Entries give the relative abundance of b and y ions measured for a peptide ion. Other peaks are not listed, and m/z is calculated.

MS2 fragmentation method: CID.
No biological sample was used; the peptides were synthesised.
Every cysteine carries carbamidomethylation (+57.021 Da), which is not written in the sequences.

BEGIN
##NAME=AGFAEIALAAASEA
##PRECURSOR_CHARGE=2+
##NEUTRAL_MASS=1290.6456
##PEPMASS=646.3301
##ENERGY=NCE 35
Peak,MZ,Int.,label
1,219.098,3,y2
2,306.130,17,y3
3,347.171,3,b4
4,377.167,22,y4
5,448.204,47,y5
6,476.214,19,b5
7,519.241,83,y6
8,589.298,47,b6
9,632.325,42,y7
10,660.335,14,b7
11,703.362,36,y8
12,773.419,100,b8
13,816.446,19,y9
14,844.456,75,b9
15,915.493,56,b10
16,945.489,8,y10
17,986.531,36,b11
18,1073.563,11,b12
19,1202.605,3,b13
END

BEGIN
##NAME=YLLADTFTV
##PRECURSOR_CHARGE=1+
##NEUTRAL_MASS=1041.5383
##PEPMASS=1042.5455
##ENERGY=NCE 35
Peak,MZ,Int.,label
1,390.239,4,b3
2,461.276,5,b4
3,467.250,2,y4
4,576.303,23,b5
5,582.277,3,y5
6,653.314,7,y6
7,677.350,30,b6
8,766.398,16,y7
9,824.419,100,b7
10,879.482,2,y8
11,925.467,66,b8
END

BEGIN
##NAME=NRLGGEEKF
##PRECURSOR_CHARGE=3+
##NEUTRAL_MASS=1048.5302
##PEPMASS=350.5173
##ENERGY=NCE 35
Peak,MZ,Int.,label
1,166.086,71,y1
2,192.621,10,b3²⁺
3,212.116,6,y3²⁺
4,221.132,19,b4²⁺
5,249.643,13,b5²⁺
6,271.151,90,b2
7,276.637,19,y4²⁺
8,294.181,13,y2
9,305.148,61,y5²⁺
10,314.164,71,b6²⁺
11,333.658,45,y6²⁺
12,378.685,6,b7²⁺
13,384.235,35,b3
14,390.200,100,y7²⁺
15,423.224,100,y3
16,441.257,39,b4
17,442.733,55,b8²⁺
18,468.251,32,y8²⁺
19,498.278,19,b5
20,552.266,19,y4
21,609.288,26,y5
22,627.321,6,b6
23,666.309,16,y6
END

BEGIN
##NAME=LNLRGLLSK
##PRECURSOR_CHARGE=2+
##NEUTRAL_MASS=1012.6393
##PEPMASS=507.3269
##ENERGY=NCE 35
Peak,MZ,Int.,label
1,147.113,6,y1
2,228.134,9,b2
3,234.145,33,y2
4,341.218,2,b3
5,347.229,14,y3
6,393.763,11,y7²⁺
7,434.274,5,b8²⁺
8,450.785,26,y8²⁺
9,460.313,2,y4
10,497.319,15,b4
11,517.334,8,y5
12,554.341,3,b5
13,667.425,30,b6
14,673.436,7,y6
15,780.509,100,b7
16,786.520,13,y7
17,867.541,53,b8
18,900.562,3,y8
END

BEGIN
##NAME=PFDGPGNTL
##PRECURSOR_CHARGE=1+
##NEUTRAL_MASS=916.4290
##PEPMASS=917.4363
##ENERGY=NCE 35
Peak,MZ,Int.,label
1,347.193,1,y3
2,360.155,9,b3
3,417.177,6,b4
4,501.267,86,y5
5,514.230,6,b5
6,558.288,98,y6
7,571.251,24,b6
8,673.315,51,y7
9,685.294,100,b7
10,786.342,75,b8
11,820.384,14,y8
END

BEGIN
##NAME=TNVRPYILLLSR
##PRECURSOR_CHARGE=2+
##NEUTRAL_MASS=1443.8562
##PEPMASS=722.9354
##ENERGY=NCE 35
Peak,MZ,Int.,label
1,216.098,4,b2
2,262.151,2,y2
3,315.166,3,b3
4,357.747,4,y6²⁺
5,375.235,3,y3
6,422.737,2,b7²⁺
7,471.267,17,b4
8,479.279,6,b8²⁺
9,487.805,3,y8²⁺
10,488.319,6,y4
11,535.821,6,b9²⁺
12,565.856,4,y9²⁺
13,592.364,2,b10²⁺
14,601.403,8,y5
15,615.390,8,y10²⁺
16,672.411,4,y11²⁺
17,714.487,39,y6
18,731.383,2,b6
19,844.468,10,b7
20,877.551,4,y7
21,957.552,21,b8
22,974.603,100,y8
23,1070.636,25,b9
24,1183.720,13,b10
25,1270.752,13,b11
END

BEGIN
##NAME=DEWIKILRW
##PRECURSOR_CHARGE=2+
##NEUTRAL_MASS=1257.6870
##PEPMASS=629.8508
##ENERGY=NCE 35
Peak,MZ,Int.,label
1,205.097,4,y1
2,245.077,12,b2
3,294.187,2,y4²⁺
4,358.234,3,y5²⁺
5,361.198,16,y2
6,393.213,10,b6²⁺
7,414.776,10,y6²⁺
8,431.156,71,b3
9,474.282,46,y3
10,507.816,95,y7²⁺
11,527.806,98,b8²⁺
12,544.240,20,b4
13,572.337,90,y8²⁺
14,587.366,73,y4
15,672.335,2,b5
16,715.461,100,y5
17,785.419,14,b6
18,828.545,43,y6
19,898.503,7,b7
20,1014.625,7,y7
21,1054.604,6,b8
END

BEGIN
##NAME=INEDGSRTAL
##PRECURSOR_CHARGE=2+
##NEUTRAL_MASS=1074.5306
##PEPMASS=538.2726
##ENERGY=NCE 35
Peak,MZ,Int.,label
1,203.139,2,y2
2,228.134,16,b2
3,304.187,2,y3
4,357.177,13,b3
5,386.683,2,b7²⁺
6,424.709,2,y8²⁺
7,437.207,3,b8²⁺
8,460.288,10,y4
9,472.204,22,b4
10,472.725,56,b9²⁺
11,481.731,10,y9²⁺
12,529.225,100,b5
13,547.320,4,y5
14,604.341,21,y6
15,719.368,25,y7
16,772.358,7,b7
17,848.411,39,y8
18,873.406,7,b8
19,944.443,9,b9
20,962.454,10,y9
END